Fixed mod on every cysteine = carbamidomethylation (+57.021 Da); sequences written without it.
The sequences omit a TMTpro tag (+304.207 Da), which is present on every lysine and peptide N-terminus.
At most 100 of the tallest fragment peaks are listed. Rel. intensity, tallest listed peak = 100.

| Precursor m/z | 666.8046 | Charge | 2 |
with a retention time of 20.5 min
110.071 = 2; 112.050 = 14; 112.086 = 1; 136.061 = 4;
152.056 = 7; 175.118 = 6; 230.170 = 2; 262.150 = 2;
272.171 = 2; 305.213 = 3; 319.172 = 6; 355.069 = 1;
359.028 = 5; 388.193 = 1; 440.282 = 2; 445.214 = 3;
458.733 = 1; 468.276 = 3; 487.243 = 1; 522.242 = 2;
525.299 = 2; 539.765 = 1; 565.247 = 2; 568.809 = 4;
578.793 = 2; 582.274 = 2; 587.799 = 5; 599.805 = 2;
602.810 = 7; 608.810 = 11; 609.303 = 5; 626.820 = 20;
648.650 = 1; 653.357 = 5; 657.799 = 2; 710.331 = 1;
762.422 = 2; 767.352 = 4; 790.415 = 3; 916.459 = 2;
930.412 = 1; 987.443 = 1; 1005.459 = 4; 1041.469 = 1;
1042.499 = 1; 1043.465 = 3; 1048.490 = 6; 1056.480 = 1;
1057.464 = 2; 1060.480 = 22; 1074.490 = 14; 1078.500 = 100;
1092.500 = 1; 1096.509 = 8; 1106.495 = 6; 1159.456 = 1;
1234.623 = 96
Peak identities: 175.118 y(1)+ +R; 262.150 y(2)+ +S; 319.172 y(3)+ +G; 468.276 b(1)+ +Y; 525.299 b(2)+ +G; 653.357 b(3)+ +Q; 790.415 b(4)+ +H; 388.193 y(4)-H3PO4+; 445.214 y(5)-H3PO4+; 582.274 y(6)-H3PO4+; 710.331 y(7)-H3PO4+; 767.352 y(8)-H3PO4+; 916.459 b(6)-H3PO4+; 458.733 b(6)-H3PO4++; 487.243 b(7)-H3PO4++; 440.282 a(1)+; 762.422 a(4)+; 657.799 precursor-H2O++; 110.071 immonium H; 112.086 immonium R-NH3; 305.213 intact tag
Best hit: YGQHGS[Phospho]GSR [0.90]
PTMs: phosphorylation on S6; Monoisotopic mass: 1331.5944 Da; Error: +0.2 ppm; Share of listed intensity explained: 13%; Backbone bonds with an ion: 7 of 8; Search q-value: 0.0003; Source protein: Hornerin (HRNR, Q86YZ3); Neutral mass: 1331.595 Da; Residues the ladder does not order: G5-S6

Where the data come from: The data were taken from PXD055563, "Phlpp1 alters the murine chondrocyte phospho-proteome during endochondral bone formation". The origin of the sample is Mus musculus. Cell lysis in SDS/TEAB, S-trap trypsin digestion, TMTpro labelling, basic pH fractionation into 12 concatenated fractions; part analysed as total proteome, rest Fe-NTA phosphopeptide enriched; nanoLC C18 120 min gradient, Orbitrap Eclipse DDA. Experimental condition: material: chondrocytes; extract: phosphopeptide enriched (Fe-NTA); fraction: 03. The digest was prepared with trypsin.